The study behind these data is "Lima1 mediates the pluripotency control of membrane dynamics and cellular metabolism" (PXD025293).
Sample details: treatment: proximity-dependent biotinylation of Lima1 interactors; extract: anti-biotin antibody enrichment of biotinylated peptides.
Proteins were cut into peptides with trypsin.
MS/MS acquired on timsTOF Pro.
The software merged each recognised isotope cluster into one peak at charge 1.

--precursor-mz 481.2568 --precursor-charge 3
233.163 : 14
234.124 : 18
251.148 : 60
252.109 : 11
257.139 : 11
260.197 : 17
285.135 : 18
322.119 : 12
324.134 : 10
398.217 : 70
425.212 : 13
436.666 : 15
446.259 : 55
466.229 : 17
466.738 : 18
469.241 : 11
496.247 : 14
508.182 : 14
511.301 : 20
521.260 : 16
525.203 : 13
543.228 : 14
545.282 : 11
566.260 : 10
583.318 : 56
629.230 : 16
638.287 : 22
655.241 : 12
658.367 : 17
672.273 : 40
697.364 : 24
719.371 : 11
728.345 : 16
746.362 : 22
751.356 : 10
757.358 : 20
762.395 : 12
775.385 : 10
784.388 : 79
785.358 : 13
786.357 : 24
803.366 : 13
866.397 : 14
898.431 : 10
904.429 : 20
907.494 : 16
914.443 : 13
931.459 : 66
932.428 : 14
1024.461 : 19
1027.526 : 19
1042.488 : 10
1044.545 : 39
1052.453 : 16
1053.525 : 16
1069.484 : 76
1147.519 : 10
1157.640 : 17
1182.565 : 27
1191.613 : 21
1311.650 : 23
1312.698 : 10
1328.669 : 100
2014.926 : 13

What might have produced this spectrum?
LHFLFSNHGEIK - 0.99

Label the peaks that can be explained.
b2: 251.148
NH internal: 252.109
HF-CO internal: 257.139
y2: 260.197
HF internal: 285.135
b3: 398.217
y4: 446.259
y8 2+: 466.229
b4: 511.301
HFLF internal: 545.282
y5: 583.318
b5: 658.367
y6: 697.364
y7: 784.388
y8-NH3: 914.443
y8: 931.459
y9-NH3: 1027.526
y9: 1044.545
b9: 1053.525
b10: 1182.565
y10: 1191.613
y11-NH3: 1311.650
y11: 1328.669

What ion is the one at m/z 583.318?
m/z: 583.318 | Ion: y5 | Description: the last 5 residues (HGEIK), charge 1+